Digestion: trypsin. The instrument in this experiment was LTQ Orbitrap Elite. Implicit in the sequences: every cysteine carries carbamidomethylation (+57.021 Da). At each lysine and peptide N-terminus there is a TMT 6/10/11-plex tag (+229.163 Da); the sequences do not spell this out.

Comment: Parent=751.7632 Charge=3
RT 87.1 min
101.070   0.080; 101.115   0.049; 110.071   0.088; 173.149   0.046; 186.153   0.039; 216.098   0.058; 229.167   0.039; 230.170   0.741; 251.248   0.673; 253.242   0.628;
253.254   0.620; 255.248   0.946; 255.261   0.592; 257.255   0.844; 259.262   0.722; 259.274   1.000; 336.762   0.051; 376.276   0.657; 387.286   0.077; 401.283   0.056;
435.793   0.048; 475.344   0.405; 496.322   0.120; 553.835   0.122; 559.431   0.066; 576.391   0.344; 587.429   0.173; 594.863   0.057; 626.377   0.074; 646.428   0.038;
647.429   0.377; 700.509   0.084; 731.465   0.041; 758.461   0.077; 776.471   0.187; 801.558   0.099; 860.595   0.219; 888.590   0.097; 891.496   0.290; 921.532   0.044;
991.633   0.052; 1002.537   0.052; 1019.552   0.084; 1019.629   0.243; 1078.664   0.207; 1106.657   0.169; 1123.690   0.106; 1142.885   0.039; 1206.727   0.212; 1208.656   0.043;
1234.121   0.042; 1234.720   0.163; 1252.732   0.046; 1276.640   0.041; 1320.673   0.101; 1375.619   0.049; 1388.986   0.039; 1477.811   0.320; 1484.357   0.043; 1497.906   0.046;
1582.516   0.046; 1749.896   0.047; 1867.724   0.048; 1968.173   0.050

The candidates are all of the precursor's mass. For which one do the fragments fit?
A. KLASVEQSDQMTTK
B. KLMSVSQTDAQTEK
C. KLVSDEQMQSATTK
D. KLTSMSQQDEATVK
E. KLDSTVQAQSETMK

Candidate D.

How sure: 99%
Annotation: 101.070 immonium Q; 230.170 tag ion; 376.276 y(1); 401.283 b(3)^2+; 435.793 b(4)-H2O^2+; 475.344 y(2); 553.835 b(6)^2+; 559.431 a(1); 576.391 y(3); 587.429 b(1); 647.429 y(4); 700.509 b(2); 758.461 y(5)-H2O; 776.471 y(5); 801.558 b(3); 860.595 a(4); 888.590 b(4); 891.496 y(6); 991.633 a(5); 1002.537 y(7)-NH3; 1019.552 y(7); 1019.629 b(5); 1078.664 a(6); 1106.657 b(6); 1206.727 a(7); 1234.720 b(7); 1477.811 b(9)